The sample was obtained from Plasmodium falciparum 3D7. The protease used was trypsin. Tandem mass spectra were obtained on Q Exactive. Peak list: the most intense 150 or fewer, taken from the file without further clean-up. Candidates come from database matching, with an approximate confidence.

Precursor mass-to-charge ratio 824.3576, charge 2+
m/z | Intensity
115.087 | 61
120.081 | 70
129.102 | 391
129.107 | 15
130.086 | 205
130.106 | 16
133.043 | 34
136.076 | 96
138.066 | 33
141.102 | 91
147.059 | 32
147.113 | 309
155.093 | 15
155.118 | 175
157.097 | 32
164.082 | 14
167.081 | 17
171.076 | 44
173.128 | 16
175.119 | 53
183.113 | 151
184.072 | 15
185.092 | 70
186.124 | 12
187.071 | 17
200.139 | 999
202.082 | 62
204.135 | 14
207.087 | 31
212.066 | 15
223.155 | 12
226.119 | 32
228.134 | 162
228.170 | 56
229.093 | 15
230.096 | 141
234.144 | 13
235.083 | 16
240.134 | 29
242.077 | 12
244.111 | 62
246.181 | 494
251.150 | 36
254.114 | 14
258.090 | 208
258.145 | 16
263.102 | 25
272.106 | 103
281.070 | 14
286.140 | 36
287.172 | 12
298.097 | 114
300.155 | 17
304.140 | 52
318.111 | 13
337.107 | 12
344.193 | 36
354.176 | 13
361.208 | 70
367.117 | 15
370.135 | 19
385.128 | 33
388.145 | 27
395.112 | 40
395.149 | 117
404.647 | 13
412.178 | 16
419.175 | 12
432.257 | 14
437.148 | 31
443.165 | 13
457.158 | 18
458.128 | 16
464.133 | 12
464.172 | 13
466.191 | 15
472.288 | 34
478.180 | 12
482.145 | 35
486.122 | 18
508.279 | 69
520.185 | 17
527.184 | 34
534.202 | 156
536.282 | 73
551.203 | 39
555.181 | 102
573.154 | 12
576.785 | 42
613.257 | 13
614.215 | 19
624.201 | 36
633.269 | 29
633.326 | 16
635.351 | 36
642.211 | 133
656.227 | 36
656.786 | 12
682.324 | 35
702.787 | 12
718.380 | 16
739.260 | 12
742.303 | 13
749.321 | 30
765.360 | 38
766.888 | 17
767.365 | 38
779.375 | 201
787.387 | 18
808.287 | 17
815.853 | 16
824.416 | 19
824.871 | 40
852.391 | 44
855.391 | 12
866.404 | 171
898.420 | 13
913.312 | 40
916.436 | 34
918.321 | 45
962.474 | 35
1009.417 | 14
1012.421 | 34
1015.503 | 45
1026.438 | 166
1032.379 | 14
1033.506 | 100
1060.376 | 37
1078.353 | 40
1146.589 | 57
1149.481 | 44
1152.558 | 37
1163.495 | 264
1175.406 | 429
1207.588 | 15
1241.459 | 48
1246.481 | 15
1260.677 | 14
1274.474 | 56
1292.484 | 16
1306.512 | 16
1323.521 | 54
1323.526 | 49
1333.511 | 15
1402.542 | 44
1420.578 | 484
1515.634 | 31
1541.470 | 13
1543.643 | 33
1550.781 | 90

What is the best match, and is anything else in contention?
  NIPC[Carbamidomethyl]HC[Carbamidomethyl]SPC[Propionamide]FDVK (prob. 90%)

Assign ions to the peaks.
147.113  y1
246.181  y2
361.208  y3
508.279  y4
682.324  y5
779.375  y6
866.404  y7
1026.438  y8
1163.495  y9
1323.526  y10
1420.578  y11
228.134  b2
1402.542  b11
129.102  y1-H2O
130.086  y1-NH3
228.170  y2-H2O
1009.417  y8-NH3
1306.512  y10-NH3
742.303  b12-H2O++
200.139  a2
157.097  internal-SP-CO
167.081  internal-SP-H2O
185.092  internal-SP
230.096  internal-PC[Carbamidomethyl]-CO
244.111  internal-PC[Propionamide]-CO
258.090  internal-PC[Carbamidomethyl]
263.102  internal-FD
272.106  internal-PC[Propionamide]
298.097  internal-C[Carbamidomethyl]H
367.117  internal-HC[Carbamidomethyl]S-H2O
385.128  internal-HC[Carbamidomethyl]S
395.149  internal-PC[Carbamidomethyl]H
419.175  internal-PC[Propionamide]F
437.148  internal-C[Propionamide]FD
458.128  internal-C[Carbamidomethyl]HC[Carbamidomethyl]
534.202  internal-PC[Propionamide]FD
555.181  internal-PC[Carbamidomethyl]HC[Carbamidomethyl]
633.269  internal-PC[Propionamide]FDV
642.211  internal-PC[Carbamidomethyl]HC[Carbamidomethyl]S
739.260  internal-PC[Carbamidomethyl]HC[Carbamidomethyl]SP
120.081  imm(F)
133.043  imm(C(cam))
130.106  y1-H2O iso1

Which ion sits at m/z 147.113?
Ion: y1. m/z: 147.113. Corresponds to the last residue (K), charge 1+.

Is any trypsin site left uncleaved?
No site was missed.

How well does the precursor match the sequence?
A theoretical m/z of 824.3575 puts the error at +0.2 ppm.